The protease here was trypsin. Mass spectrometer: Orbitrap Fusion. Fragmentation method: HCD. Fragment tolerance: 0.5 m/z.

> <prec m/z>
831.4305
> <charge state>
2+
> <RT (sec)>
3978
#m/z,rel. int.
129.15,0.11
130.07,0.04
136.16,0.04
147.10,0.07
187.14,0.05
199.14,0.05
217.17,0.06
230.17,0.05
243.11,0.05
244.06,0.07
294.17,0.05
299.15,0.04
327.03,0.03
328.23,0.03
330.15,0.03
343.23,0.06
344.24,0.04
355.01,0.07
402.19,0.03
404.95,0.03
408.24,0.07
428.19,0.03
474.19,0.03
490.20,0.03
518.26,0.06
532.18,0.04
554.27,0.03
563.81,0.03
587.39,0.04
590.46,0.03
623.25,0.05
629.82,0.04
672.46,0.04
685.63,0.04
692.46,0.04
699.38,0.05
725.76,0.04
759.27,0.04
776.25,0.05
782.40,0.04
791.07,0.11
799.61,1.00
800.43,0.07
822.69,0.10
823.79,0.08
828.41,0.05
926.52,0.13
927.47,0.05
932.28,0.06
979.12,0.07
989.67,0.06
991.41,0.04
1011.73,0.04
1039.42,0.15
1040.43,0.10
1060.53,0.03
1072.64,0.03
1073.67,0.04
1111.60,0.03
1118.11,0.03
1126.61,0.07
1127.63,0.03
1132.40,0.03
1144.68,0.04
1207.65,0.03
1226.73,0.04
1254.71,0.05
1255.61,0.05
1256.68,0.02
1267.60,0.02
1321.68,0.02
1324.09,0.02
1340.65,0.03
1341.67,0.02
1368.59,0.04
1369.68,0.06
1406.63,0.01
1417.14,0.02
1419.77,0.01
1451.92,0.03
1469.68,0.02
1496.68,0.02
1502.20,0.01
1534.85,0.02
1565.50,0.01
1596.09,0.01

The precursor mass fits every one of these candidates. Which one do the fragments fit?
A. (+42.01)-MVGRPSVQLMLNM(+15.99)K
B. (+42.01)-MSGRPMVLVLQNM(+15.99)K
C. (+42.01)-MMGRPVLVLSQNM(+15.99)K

C, which is (+42.01)-MMGRPVLVLSQNM(+15.99)K. Matched fragment ions of the b and y series: 6 for A, 9 for B and 12 for C.

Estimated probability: 0.99
Explained peaks:
m/z 129.15: y1-H2O
m/z 147.10: y1
m/z 294.17: y2
m/z 408.24: y3
m/z 490.20: a4
m/z 587.39: a5
m/z 623.25: y5
m/z 822.69: precursor-H2O^2+
m/z 926.52: b8
m/z 927.47: b8 13C
m/z 1039.42: b9
m/z 1040.43: b9 13C
m/z 1144.68: y10
m/z 1226.73: a11
m/z 1254.71: b11
m/z 1255.61: b11 13C
m/z 1368.59: b12